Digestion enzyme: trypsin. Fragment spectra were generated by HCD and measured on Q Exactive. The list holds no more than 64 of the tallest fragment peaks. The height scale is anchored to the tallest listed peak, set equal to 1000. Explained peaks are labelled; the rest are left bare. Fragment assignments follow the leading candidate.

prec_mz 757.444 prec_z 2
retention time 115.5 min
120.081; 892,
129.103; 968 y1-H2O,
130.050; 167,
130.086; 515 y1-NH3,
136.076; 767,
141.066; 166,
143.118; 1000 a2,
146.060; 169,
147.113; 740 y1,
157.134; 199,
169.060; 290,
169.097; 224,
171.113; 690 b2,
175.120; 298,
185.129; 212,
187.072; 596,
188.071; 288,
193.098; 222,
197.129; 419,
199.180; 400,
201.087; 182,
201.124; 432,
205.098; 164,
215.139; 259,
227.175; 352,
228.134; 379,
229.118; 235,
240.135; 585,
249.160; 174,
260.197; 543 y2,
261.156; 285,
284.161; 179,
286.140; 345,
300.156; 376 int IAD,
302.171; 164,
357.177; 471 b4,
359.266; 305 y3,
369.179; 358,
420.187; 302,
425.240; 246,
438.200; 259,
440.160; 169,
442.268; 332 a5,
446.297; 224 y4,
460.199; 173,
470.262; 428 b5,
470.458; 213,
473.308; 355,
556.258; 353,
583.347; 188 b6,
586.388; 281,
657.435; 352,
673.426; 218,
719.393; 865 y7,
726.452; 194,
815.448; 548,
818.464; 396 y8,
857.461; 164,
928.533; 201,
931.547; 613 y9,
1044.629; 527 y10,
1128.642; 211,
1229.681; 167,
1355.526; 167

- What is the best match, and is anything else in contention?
  GIADIILVGSESVIK (0.99)

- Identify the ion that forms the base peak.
  That peak, m/z 143.118, is a2: the first 2 residues (GI), charge 1+, minus CO.

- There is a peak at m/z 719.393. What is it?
  At m/z 719.393: y7, corresponding to the last 7 residues (GSESVIK), charge 1+.

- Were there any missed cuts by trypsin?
  No missed cleavages.